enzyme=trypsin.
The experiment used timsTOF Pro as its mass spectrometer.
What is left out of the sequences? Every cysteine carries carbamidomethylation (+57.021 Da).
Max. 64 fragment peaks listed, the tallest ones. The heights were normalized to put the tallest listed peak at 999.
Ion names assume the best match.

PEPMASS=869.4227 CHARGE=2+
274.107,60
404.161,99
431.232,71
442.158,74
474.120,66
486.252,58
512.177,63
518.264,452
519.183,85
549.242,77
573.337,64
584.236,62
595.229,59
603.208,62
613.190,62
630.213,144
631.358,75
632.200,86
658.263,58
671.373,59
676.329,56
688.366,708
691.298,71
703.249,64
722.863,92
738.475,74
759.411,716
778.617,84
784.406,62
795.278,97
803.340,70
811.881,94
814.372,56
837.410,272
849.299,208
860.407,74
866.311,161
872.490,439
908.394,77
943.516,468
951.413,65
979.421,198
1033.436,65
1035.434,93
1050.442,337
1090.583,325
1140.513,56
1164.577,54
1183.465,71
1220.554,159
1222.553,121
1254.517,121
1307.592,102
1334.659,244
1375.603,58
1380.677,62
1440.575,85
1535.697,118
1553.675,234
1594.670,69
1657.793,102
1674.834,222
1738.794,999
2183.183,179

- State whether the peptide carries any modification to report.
  Yes - oxidation on M1.

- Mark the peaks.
  404.16 [b4]; 431.23 [y3]; 518.26 [y4]; 519.18 [b5]; 630.21 [b6-H2O]; 631.36 [y5]; 688.37 [y6]; 722.86 [y13-H2O++]; 759.41 [y7]; 795.28 [b7]; 837.41 [p-CH4SO++]; 849.30 [b8-NH3]; 860.41 [p-H2O++]; 872.49 [y8]; 943.52 [y9]; 951.41 [a9]; 979.42 [b9]; 1033.44 [b10-NH3]; 1050.44 [b10]; 1090.58 [y10]; 1220.55 [b12]; 1307.59 [b13]; 1334.66 [y12]

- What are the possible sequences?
  M[+15.9949]AGQDEFALAGISQQR
Reliability: 90%
Not ruled out: none found

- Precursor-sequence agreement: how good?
  Calculated m/z: 869.4149; error: +9.0 ppm.